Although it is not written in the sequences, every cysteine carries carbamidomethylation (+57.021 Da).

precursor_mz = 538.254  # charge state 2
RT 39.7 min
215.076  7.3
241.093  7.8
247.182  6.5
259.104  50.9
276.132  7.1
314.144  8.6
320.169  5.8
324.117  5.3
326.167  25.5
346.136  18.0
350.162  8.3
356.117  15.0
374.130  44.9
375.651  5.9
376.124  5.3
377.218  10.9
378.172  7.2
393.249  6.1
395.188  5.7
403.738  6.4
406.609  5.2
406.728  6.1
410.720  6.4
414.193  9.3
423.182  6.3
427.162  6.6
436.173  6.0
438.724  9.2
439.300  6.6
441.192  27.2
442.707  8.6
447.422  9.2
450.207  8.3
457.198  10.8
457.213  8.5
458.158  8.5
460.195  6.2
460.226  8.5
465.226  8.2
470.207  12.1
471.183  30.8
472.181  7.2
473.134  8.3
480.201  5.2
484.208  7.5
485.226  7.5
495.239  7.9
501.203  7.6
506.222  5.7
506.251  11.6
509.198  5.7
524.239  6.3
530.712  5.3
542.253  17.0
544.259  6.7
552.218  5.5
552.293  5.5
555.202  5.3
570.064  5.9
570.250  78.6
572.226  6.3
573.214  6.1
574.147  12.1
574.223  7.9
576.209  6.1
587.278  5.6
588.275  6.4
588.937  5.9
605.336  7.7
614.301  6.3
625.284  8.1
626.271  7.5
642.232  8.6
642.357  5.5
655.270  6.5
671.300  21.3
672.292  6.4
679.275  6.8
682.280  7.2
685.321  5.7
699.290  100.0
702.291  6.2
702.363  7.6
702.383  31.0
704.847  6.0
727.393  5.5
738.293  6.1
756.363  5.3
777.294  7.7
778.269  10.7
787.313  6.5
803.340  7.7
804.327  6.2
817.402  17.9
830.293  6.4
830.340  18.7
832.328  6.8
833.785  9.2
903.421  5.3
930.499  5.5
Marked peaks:
* 506.251 = y4
* 605.336 = y5
* 702.383 = y6
* 374.130 = b3
* 471.183 = b4
* 570.250 = b5
* 671.300 = b6
* 356.117 = b3-H2O
* 346.136 = a3
Best candidate: M(+15.99)PEPVTVTW 0.95
Mods: oxidation on M1; Calculated monoisotopic mass: 1074.5056 Da; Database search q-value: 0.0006; Precursor neutral mass: 1074.493 Da; Order taken from the database: M1-E3, V7-W9

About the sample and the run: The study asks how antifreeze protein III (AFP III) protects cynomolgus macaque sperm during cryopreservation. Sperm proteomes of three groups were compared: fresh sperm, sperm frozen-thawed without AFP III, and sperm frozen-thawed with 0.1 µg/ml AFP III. Proteins were subjected to digestion with trypsin. Tandem mass spectra were obtained on timsTOF Pro.